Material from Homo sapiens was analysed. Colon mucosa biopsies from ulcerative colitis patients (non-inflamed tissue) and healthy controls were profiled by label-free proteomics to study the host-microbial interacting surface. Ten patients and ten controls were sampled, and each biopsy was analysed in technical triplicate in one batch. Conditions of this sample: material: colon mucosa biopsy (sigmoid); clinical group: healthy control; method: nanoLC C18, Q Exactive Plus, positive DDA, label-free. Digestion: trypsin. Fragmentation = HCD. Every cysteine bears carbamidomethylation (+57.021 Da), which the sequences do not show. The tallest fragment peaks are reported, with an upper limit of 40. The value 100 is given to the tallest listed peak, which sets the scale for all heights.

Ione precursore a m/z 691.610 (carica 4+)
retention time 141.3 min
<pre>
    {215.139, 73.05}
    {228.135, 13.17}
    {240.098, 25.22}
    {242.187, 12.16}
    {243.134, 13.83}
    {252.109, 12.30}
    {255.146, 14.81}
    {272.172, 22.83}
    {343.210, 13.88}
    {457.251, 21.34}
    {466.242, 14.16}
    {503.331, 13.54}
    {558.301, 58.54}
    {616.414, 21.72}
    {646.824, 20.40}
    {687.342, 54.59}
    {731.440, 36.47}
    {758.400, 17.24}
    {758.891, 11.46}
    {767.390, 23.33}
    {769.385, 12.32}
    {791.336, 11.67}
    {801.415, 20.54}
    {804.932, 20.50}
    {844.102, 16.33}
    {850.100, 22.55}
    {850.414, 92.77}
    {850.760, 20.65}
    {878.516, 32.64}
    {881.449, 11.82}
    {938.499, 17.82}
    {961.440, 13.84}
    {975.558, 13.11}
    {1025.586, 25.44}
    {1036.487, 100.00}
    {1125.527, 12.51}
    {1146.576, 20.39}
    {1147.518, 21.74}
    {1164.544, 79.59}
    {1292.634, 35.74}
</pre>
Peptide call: TLEQSNSKLEVQIKQWYETNAPR via the M+1 peak
Confidence in the match: fairly high, 90%
PTMs: none
Elemental formula: C121H192N34O40
Calculated monoisotopic mass: 2761.4035 Da
Intensity explained: 64%
From protein: Keratin, type I cytoskeletal 20 (KRT20, P35900)
Protein positions: 90-112
Organism: Homo sapiens
What each peak is: 272.172 (y2), 343.210 (y3), 457.251 (y4), 558.301 (y5), 687.342 (y6), 850.414 (y7), 1036.487 (y8), 1164.544 (y9), 1292.634 (y10), 646.824 (y10^2+), 767.390 (y12^2+), 881.449 (y14^2+), 850.100 (y21^3+), 215.139 (b2), 255.146 (y2-NH3), 1147.518 (y9-NH3), 228.135 (int VQ), 242.187 (int KL), 243.134 (int LE)